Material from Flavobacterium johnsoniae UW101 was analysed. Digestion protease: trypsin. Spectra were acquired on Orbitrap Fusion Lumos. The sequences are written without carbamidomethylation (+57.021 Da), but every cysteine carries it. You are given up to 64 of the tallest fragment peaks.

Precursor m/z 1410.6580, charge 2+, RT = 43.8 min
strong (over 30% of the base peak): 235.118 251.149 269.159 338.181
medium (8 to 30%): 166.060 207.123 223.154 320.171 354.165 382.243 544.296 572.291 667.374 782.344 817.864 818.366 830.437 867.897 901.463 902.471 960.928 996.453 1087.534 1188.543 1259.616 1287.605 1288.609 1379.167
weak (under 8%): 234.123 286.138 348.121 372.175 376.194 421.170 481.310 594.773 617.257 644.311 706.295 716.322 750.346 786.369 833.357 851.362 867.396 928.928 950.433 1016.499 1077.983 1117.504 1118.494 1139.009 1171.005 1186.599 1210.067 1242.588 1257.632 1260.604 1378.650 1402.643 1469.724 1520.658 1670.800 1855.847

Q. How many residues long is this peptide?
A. 26 amino acid residues.

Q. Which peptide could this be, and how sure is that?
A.
  SIHPHPTMSEAVM(ox)EAVADAYGEVIHL (confident)

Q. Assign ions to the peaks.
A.
mz,ion
269.16,y2
382.24,y3
481.31,y4
667.37,y6
830.44,y7
1016.50,y9
1087.53,y10
1186.60,y11
1257.63,y12
338.18,b3
572.29,b5
1117.50,b10
1188.54,b11
1287.61,b12
782.34,b14++
817.86,b15++
867.40,b16++
251.15,y2-H2O
1469.72,y14-CH4SO
320.17,b3-H2O
1855.85,b18-CH4SO
544.30,a5
1259.62,a12
207.12,int HP-CO
235.12,int HP
286.14,int VAD
348.12,int MSE
372.18,int HPH
421.17,int ADAY
617.26,int PTMSEA
818.37,b15++ iso1
1288.61,b12 iso1